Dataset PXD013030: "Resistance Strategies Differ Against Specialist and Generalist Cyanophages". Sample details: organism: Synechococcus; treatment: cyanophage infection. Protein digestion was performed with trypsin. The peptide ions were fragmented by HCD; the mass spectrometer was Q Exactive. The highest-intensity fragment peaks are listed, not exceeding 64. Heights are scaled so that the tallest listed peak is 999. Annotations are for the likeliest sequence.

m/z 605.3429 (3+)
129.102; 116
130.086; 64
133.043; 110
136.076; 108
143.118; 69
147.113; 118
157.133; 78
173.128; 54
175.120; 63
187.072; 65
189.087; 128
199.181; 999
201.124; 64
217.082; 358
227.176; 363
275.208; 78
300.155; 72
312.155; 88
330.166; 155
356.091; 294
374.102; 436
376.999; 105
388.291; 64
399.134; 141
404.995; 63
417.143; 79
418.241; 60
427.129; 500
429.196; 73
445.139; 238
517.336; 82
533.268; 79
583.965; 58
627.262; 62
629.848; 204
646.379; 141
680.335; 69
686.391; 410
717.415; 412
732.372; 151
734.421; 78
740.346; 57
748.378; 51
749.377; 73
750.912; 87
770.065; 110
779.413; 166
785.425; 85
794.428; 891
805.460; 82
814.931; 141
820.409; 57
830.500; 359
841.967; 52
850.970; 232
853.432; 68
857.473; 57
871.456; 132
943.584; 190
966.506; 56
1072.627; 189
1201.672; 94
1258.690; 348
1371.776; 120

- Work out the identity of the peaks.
  129.102 [y1-18] | 130.086 [y1-17] | 147.113 [y1] | 173.128 [int(LS-28)] | 187.072 [int(GE)] | 189.087 [int(SE-28)] | 199.181 [a2] | 201.124 [int(LS)] | 217.082 [int(SE)] | 227.176 [b2] | 275.208 [y2] | 300.155 [int(ELG)] | 312.155 [int(LSE-18)] | 330.166 [int(LSE)] | 388.291 [y3] | 429.196 [int(ELGE)] | 517.336 [y4] | 629.848 [y11(2+)] | 646.379 [y5] | 686.391 [y12(2+)] | 717.415 [y6] | 750.912 [y13(2+)] | 785.425 [y14-18(2+)] | 794.428 [y14(2+)] | 830.500 [y7] | 841.967 [y15-18(2+)] | 850.970 [y15(2+)] | 853.432 [b8-18] | 943.584 [y8] | 1072.627 [y9] | 1201.672 [y10] | 1258.690 [y11] | 1371.776 [y12]

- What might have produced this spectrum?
  1. ILSELGEELLAEELKK [99%]

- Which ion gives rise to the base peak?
  The peak at m/z 199.181 belongs to a2, i.e. the first 2 residues (IL), charge 1+, minus CO.

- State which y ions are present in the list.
  y1, y2, y3, y4, y5, y6, y7, y8, y9, y10, y11, y12, y13, y14 and y15.

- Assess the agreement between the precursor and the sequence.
  By calculation the m/z is 605.3434, which means an error of -0.9 ppm.